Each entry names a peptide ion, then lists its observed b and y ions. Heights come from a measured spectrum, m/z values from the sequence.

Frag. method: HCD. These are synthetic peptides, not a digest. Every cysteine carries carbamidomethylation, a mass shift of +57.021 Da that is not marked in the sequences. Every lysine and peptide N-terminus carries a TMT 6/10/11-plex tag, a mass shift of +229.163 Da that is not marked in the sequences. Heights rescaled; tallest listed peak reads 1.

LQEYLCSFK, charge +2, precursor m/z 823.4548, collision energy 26
-----
343.254 / 1.00 = b1
376.276 / 0.63 = y1
471.313 / 0.58 = b2
523.344 / 0.25 = y2
600.355 / 0.84 = b3
610.376 / 0.45 = y3
763.419 / 0.63 = b4
770.407 / 0.78 = y4
876.503 / 0.57 = b5
883.491 / 0.61 = y5
1036.533 / 0.30 = b6
1046.554 / 0.76 = y6
1123.566 / 0.20 = b7
1175.597 / 0.49 = y7
1270.634 / 0.25 = b8
1303.655 / 0.85 = y8
-----

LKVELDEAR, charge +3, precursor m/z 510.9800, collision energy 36
-----
175.119 / 0.29 = y1
246.156 / 0.32 = y2
343.254 / 0.06 = b1
350.760 / 0.10 = b2++
375.199 / 0.41 = y3
400.294 / 0.08 = b3++
464.815 / 0.28 = b4++
490.226 / 0.04 = y4
521.357 / 0.10 = b5++
578.871 / 1.00 = b6++
594.843 / 0.14 = y8++
603.310 / 0.10 = y5
643.392 / 0.50 = b7++
678.911 / 0.19 = b8++
732.352 / 0.06 = y6
831.421 / 0.06 = y7
-----

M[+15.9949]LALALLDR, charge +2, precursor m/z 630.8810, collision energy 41
-----
175.119 / 1.00 = y1
290.146 / 0.06 = y2
377.206 / 0.06 = b1
403.230 / 0.04 = y3
490.290 / 0.03 = b2
516.314 / 0.04 = y4
561.327 / 0.06 = b3
587.351 / 0.08 = y5
674.411 / 0.07 = b4
700.435 / 0.08 = y6
745.448 / 0.10 = b5
771.472 / 0.19 = y7
858.532 / 0.03 = b6
884.556 / 0.17 = y8
-----

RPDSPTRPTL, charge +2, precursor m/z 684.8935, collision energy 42
-----
233.150 / 0.07 = y2
330.202 / 0.22 = y3
386.271 / 0.47 = b1
442.245 / 0.16 = b6++
483.324 / 0.02 = b2
486.303 / 0.03 = y4
520.296 / 0.20 = b7++
568.822 / 0.02 = b8++
598.351 / 0.75 = b3
619.346 / 0.05 = b9++
684.404 / 0.17 = y6
685.383 / 1.00 = b4
771.436 / 0.77 = y7
883.484 / 0.06 = b6
983.516 / 0.40 = y9
-----

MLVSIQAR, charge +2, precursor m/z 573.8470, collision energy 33
-----
175.119 / 0.09 = y1
361.211 / 0.06 = b1
474.295 / 0.05 = b2
573.363 / 1.00 = b3
660.395 / 0.07 = b4
673.399 / 0.03 = y6
773.479 / 0.03 = b5
786.483 / 0.06 = y7
901.538 / 0.03 = b6
972.575 / 0.02 = b7
-----

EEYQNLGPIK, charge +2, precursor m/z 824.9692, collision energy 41
-----
359.213 / 0.67 = b1
376.276 / 0.90 = y1
488.255 / 1.00 = b2
586.413 / 0.44 = y3
643.434 / 0.67 = y4
651.319 / 0.50 = b3
756.518 / 0.17 = y5
779.377 / 0.59 = b4
870.561 / 0.09 = y6
893.420 / 0.75 = b5
998.620 / 0.03 = y7
1006.504 / 0.16 = b6
1063.526 / 0.19 = b7
1160.578 / 0.01 = b8
1161.683 / 0.03 = y8
1273.663 / 0.02 = b9
1290.725 / 0.02 = y9
-----

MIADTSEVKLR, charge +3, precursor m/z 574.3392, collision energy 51
-----
175.119 / 0.83 = y1
288.203 / 0.14 = y2
361.211 / 1.00 = b1
372.768 / 0.04 = y4++
437.290 / 0.01 = y5++
474.295 / 0.55 = b2
480.806 / 0.01 = y6++
531.329 / 0.04 = y7++
545.332 / 0.30 = b3
624.361 / 0.02 = y9++
645.461 / 0.03 = y3
660.359 / 0.58 = b4
744.529 / 0.06 = y4
761.406 / 0.09 = b5
848.439 / 0.09 = b6
873.572 / 0.01 = y5
977.481 / 0.05 = b7
1061.652 / 0.05 = y7
1076.550 / 0.01 = b8
1176.679 / 0.03 = y8
1247.716 / 0.03 = y9
-----

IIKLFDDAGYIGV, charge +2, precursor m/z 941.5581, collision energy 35
-----
118.086 / 0.01 = y1
175.108 / 0.04 = y2
288.192 / 0.05 = y3
343.254 / 0.17 = b1
456.338 / 0.09 = b2
594.891 / 0.38 = b6++
652.405 / 0.70 = b7++
687.924 / 0.24 = b8++
716.434 / 1.00 = b9++
797.966 / 0.47 = b10++
813.596 / 0.06 = b3
854.508 / 0.06 = b11++
883.019 / 0.03 = b12++
926.680 / 0.04 = b4
1073.749 / 0.01 = b5
1188.776 / 0.03 = b6
1303.803 / 0.04 = b7
1374.840 / 0.02 = b8
1431.861 / 0.04 = b9
1594.925 / 0.01 = b10
-----

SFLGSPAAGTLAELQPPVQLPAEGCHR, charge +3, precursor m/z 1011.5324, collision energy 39
-----
175.119 / 0.31 = y1
312.178 / 0.04 = y2
317.202 / 0.10 = b1
413.685 / 0.02 = y7++
464.271 / 0.21 = b2
472.209 / 0.02 = y3
529.230 / 0.30 = y4
577.355 / 0.31 = b3
634.376 / 0.29 = b4
658.273 / 0.05 = y5
680.843 / 0.30 = y12++
721.408 / 0.95 = b5
729.310 / 0.05 = y6
818.461 / 0.02 = b6
826.362 / 0.81 = y7
889.498 / 0.47 = b7
939.447 / 0.19 = y8
960.535 / 0.33 = b8
1017.557 / 0.24 = b9
1067.505 / 0.17 = y9
1118.604 / 0.31 = b10
1166.573 / 0.09 = y10
1231.688 / 0.10 = b11
1263.626 / 0.34 = y11
1302.725 / 0.10 = b12
1360.679 / 1.00 = y12
1431.768 / 0.13 = b13
1488.738 / 0.06 = y13
1544.852 / 0.04 = b14
1601.822 / 0.05 = y14
1672.911 / 0.02 = b15
1730.864 / 0.03 = y15
-----